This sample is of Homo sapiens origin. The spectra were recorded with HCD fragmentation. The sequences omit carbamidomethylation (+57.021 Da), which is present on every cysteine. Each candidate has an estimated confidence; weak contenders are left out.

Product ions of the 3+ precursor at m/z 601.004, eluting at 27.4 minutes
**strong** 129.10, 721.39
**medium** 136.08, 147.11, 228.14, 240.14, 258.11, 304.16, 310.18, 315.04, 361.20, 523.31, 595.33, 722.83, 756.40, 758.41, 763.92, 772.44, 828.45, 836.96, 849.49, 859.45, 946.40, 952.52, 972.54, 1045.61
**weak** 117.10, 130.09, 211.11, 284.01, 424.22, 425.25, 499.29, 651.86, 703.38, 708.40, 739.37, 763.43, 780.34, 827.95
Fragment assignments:
y1-H2O: 129.10
y6: 721.39
parent-NH3³⁺: 595.33
b6: 756.40
y14²⁺: 836.96
b8: 952.52
y9²⁺: 523.31
y13²⁺: 772.44
y9: 1045.61
imm(Y): 136.08
y1: 147.11
y7: 849.49
y2: 310.18
y6²⁺: 361.20
y5-NH3²⁺: 304.16
int EQ: 258.11
y13-NH3²⁺: 763.92
y14-NH3²⁺: 828.45
b2-H2O: 240.14
y12²⁺: 708.40
b6-NH3: 739.37
y7²⁺: 425.25
b14²⁺: 827.95
y1-NH3: 130.09
y3: 424.22
y11²⁺: 651.86
b4: 499.29
y13-H2O²⁺: 763.43
y6-H2O: 703.38
Candidate peptides:
- KEQIQEPVKPTVNYK (0.99)
Share of listed intensity explained: 75% | Backbone bonds with an ion: 10 of 14 | Protein: Zinc finger B-box domain-containing protein 1 (ZBBX, A8MT70) | Protein positions: 103-117 | Species: Homo sapiens | Precursor neutral mass: 1799.990 Da